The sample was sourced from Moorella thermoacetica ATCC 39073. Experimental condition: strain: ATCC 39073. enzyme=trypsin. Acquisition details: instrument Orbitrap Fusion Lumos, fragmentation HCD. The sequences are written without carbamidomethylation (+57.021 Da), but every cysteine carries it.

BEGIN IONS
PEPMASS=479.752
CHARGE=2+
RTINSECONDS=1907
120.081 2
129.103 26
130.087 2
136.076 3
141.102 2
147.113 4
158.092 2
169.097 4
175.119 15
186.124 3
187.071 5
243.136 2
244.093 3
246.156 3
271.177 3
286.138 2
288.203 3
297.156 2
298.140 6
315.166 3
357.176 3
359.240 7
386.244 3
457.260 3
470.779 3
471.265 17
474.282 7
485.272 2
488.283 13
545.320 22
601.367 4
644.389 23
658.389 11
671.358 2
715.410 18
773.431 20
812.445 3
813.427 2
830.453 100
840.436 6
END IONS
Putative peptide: GGEGGLELAR
Posterior probability: 99%
PTMs: none
Elemental formula: C39H67N13O15
Intensity explained: 21%
Bonds covered: 7 of 9
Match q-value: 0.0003
Matched peaks:
* 158.09 = y(1)-NH3+
* 175.12 = y(1)+
* 244.09 = b(3)+
* 246.16 = y(2)+
* 357.18 = internal-EGGL
* 359.24 = y(3)+
* 488.28 = y(4)+
* 601.37 = y(5)+
* 658.39 = y(6)+
* 715.41 = y(7)+
Another precursor seems to contribute: KGEVAWLR/2 at m/z 479.78, with b(2)+ 186.12, y(2)+ 288.20, b(3)+ 315.17, y(3)+ 474.28, b(5)+ 485.27, y(4)+ 545.32, y(5)+ 644.39, y(6)+ 773.43, y(7)+ 830.45